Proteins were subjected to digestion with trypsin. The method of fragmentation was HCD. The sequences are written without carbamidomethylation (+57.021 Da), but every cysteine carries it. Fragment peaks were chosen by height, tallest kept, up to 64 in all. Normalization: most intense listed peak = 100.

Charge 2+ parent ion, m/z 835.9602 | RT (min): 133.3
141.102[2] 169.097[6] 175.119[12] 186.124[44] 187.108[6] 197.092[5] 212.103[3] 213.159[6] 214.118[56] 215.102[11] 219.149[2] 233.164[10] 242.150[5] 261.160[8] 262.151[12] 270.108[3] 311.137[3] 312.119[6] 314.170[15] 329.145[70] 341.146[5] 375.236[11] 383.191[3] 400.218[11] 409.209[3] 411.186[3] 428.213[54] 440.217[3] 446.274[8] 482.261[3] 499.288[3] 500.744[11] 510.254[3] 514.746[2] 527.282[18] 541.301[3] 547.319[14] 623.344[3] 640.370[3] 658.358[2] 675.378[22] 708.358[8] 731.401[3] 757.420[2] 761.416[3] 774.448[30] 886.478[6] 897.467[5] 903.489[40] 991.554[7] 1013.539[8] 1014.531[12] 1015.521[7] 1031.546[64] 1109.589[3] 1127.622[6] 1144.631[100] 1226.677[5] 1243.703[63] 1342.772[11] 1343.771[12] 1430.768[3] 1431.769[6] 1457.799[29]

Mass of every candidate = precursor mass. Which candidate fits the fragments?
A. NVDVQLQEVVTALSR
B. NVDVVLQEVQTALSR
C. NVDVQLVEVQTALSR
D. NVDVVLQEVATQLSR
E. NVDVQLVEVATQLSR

B, namely NVDVVLQEVQTALSR.

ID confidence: 99%
What each peak is:
  175.12 y_1 +R
  262.15 y_2 +S
  375.24 y_3 +L
  446.27 y_4 +A
  547.32 y_5 +T
  675.38 y_6 +Q
  774.45 y_7 +V
  903.49 y_8 +E
  1031.55 y_9 +Q
  1144.63 y_10 +L
  1243.70 y_11 +V
  1342.77 y_12 +V
  1457.80 y_13 +D
  214.12 b_2 +NV
  329.15 b_3 +D
  428.21 b_4 +V
  527.28 b_5 +V
  640.37 b_6 +L
  897.47 b_8 +QE
  658.36 y_6-NH3
  757.42 y_7-NH3
  1013.54 y_9-H2O
  1014.53 y_9-NH3
  1226.68 y_11-NH3
  197.09 b_2-NH3
  311.14 b_3-H2O
  312.12 b_3-NH3
  411.19 b_4-NH3
  510.25 b_5-NH3
  623.34 b_6-NH3
  186.12 a_2
  400.22 a_4
  499.29 a_5
  187.11 VD-CO internal
  213.16 VL internal
  215.10 VD internal
  242.15 LQ internal
  314.17 VDV internal
  1343.77 y_12 iso1